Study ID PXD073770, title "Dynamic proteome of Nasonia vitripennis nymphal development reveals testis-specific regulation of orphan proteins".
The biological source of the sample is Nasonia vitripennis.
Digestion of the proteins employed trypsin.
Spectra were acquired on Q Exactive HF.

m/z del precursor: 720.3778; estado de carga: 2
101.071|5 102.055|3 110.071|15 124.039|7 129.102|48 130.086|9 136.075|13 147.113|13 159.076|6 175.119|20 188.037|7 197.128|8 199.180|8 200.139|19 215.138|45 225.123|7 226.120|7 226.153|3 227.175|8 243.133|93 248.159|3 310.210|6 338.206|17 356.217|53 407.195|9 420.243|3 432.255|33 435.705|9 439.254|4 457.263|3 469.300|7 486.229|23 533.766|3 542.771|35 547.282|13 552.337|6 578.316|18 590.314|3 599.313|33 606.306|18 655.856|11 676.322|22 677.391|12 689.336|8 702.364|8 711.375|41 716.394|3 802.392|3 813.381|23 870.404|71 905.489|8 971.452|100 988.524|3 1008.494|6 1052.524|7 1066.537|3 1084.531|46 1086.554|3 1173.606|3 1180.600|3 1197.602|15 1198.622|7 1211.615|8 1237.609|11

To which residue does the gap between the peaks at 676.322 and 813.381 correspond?
For a gap of 137.059, the match is histidine (H), with residue mass 137.059.

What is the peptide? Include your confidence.
ELLLTGHEDGTVR (99%)

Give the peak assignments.
175.119 [y1], 432.255 [y4], 547.282 [y5], 676.322 [y6], 813.381 [y7], 407.195 [y7 2+], 870.404 [y8], 435.705 [y8 2+], 971.452 [y9], 486.229 [y9 2+], 1084.531 [y10], 542.771 [y10 2+], 599.313 [y11 2+], 655.856 [y12 2+], 243.133 [b2], 356.217 [b3], 469.300 [b4], 1008.494 [b9], 533.766 [y10-H2O 2+], 1180.600 [y11-NH3], 590.314 [y11-H2O 2+], 225.123 [b2-H2O], 338.206 [b3-H2O], 552.337 [b5-H2O], 102.055 [a1], 215.138 [a2], 711.375 [precursor-H2O 2+], 159.076 [internal TG], 199.180 [internal LL-CO], 227.175 [internal LL], 110.071 [imm H]

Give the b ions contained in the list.
b2, b3, b4 and b9.

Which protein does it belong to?
Lethal giant larvae homologue 2 domain-containing protein (A0A7M7H4I0), residues 455 to 467; it is shared, with other genes numbering 5.

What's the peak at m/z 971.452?
The signal at m/z 971.452 is annotated y9: the last 9 residues (TGHEDGTVR), charge 1+.

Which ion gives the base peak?
At m/z 971.452: y9, corresponding to the last 9 residues (TGHEDGTVR), charge 1+.